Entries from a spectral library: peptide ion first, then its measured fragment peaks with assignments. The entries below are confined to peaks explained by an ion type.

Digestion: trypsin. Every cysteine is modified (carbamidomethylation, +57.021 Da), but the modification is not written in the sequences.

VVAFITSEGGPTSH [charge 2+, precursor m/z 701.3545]
110.071(48) H immonium; 120.080(88) F immonium; 171.148(98) a2; 199.143(100) b2; 243.108(28) y2; 270.180(66) b3
286.137(17) int. PTS; 389.252(30) a4; 417.247(16) b4; 431.263(18) int. VAFI; 441.206(24) y4; 498.230(23) y5
555.247(45) y6; 684.293(21) y7; 771.321(50) y8; 872.370(69) y9; 985.450(53) y10; 1203.559(44) y12
Confidence in the match: 99%